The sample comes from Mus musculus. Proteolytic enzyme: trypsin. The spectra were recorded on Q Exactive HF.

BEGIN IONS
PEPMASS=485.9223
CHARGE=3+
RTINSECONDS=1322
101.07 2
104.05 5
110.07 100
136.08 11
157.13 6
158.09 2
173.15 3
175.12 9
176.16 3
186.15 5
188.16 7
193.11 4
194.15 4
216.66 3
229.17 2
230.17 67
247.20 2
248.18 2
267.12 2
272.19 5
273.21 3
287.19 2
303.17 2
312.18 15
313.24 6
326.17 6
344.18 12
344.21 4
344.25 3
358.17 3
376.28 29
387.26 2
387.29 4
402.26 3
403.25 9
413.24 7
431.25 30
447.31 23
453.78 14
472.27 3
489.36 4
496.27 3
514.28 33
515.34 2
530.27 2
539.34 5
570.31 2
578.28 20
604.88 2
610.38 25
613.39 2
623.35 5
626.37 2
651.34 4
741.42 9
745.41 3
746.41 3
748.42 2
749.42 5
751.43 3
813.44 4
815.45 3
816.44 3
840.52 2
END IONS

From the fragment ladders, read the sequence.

A neutral mass of 1454.745 Da follows from the precursor at m/z 485.9223 with charge 3+.

y ions in order from the C-terminus, measured from water plus a proton (19.018):
y1 376.28: +357.26 = K(+229.16)
y2 447.31: +71.03 = A
y3 610.38: +163.07 = Y
y4 741.42: +131.04 = M
Interval from the last y ion to the full peptide (MH+): 714.33 = residues not identified by this step

b ladder as read from the N-terminus, with a proton (1.007) as the base:
b1 287.19: +286.18 = G with the terminal +229.16
b2 344.21: +57.02 = G
b3 431.25: +87.04 = S
b4 578.28: +147.03 = M(+15.99)

Joining the ladders at b 578.28 and y 741.42: 137.06 = H

Match: [+229.1629]-GGSM[+15.9949]HMYAK[+229.1629], calculated mass 1454.742 Da.

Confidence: confident
Identified fragments: immonium H = 110.07; whole tag = 230.17; b4-64 = 514.28; b3 = 431.25; y1 = 376.28; y3 = 610.38; y2 = 447.31; b4 = 578.28; immonium Y = 136.08; y4 = 741.42; a3 = 403.25; b3-18 = 413.24; immonium M = 104.05; b2 = 344.21; b5-64 = 651.34; b5^2 = 358.17; b1 = 287.19